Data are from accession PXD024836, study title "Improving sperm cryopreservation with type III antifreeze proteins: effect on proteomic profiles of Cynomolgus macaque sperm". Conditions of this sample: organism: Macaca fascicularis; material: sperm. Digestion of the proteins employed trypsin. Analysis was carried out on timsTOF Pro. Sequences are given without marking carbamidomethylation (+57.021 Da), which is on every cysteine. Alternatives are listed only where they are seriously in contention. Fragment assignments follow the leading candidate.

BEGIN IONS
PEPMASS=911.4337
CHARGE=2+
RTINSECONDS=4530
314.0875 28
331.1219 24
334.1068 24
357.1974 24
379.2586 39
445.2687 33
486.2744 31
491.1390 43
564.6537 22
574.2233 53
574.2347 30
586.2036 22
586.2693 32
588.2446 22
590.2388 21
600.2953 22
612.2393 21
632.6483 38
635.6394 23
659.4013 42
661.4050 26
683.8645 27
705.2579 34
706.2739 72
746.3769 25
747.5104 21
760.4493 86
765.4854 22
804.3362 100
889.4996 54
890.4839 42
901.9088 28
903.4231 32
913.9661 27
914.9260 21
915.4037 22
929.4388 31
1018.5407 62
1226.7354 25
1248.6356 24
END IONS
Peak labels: [(445.2687, "y4"), (659.4013, "y6"), (760.4493, "y7"), (889.4996, "y8"), (1018.5407, "y9"), (1248.6356, "y11"), (574.2347, "b5"), (705.2579, "b6"), (804.3362, "b7")]
Possible peptides:
1) N[Deamidated]DTLEMVEETTLQGLK [30%]